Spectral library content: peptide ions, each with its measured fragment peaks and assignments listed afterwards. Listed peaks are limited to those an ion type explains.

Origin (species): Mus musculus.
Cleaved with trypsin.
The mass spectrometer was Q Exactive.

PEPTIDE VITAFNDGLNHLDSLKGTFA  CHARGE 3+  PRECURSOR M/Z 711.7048
mz 185.165 abund 803 (a2)
mz 213.160 abund 318 (b2)
mz 237.124 abund 172 (y2)
mz 523.289 abund 702 (y5)
mz 686.866 abund 582 (y13++)
mz 705.388 abund 181 (y7-H2O)
mz 723.407 abund 418 (y7)
mz 744.381 abund 319 (y14++)
mz 792.391 abund 616 (y15-H2O++)
mz 801.403 abund 651 (y15++)
mz 820.414 abund 361 (y8-H2O)
mz 838.431 abund 814 (y8)
mz 874.934 abund 937 (y16++)
mz 910.452 abund 552 (y17++)
mz 951.509 abund 783 (y9)
mz 951.965 abund 305 (y18-H2O++)
mz 960.985 abund 681 (y18++)
mz 1088.572 abund 974 (y10)
mz 1202.620 abund 971 (y11)
mz 1372.723 abund 1000 (y13)
mz 1487.752 abund 820 (y14)
mz 1583.787 abund 465 (y15-H2O)
mz 1601.800 abund 575 (y15)
Assignment confidence: 0.99

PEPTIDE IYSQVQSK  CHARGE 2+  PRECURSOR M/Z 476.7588
mz 72.081 abund 27 (imm V)
mz 84.044 abund 34 (imm Q-NH3)
mz 84.081 abund 82 (imm K-NH3)
mz 86.096 abund 353 (imm L/I)
mz 101.072 abund 30 (imm Q)
mz 129.102 abund 166 (y1-H2O)
mz 130.086 abund 32 (y1-NH3)
mz 136.076 abund 362 (imm Y)
mz 147.113 abund 20 (y1)
mz 200.138 abund 15 (int(QV-CO))
mz 216.098 abund 263 (int(SQ))
mz 228.134 abund 43 (int(QV))
mz 234.145 abund 120 (y2)
mz 249.160 abund 455 (a2)
mz 277.155 abund 85 (b2)
mz 315.166 abund 187 (int(SQV))
mz 344.190 abund 226 (y3-H2O)
mz 345.177 abund 172 (y3-NH3)
mz 362.202 abund 316 (y3)
mz 379.160 abund 56 (int(YSQ))
mz 461.273 abund 366 (y4)
mz 571.322 abund 94 (y5-H2O)
mz 589.331 abund 106 (y5)
mz 676.360 abund 1000 (y6)
Assignment confidence: 0.99

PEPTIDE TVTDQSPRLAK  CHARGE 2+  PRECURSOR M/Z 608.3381
mz 84.080 abund 10 (imm K-NH3)
mz 129.102 abund 29 (y1-H2O)
mz 173.128 abund 139 (a2)
mz 201.123 abund 47 (b2)
mz 391.730 abund 23 (y7-NH3++)
mz 400.242 abund 14 (y7++)
mz 457.758 abund 10 (y8++)
mz 499.275 abund 14 (y9-H2O++)
mz 508.280 abund 89 (y9++)
mz 557.813 abund 16 (y10++)
mz 584.387 abund 159 (y5)
mz 599.332 abund 40 (precursor-H2O++)
mz 671.418 abund 249 (y6)
mz 782.445 abund 77 (y7-NH3)
mz 799.477 abund 394 (y7)
mz 914.506 abund 237 (y8)
mz 997.533 abund 37 (y9-H2O)
mz 1015.550 abund 1000 (y9)
Assignment confidence: 0.99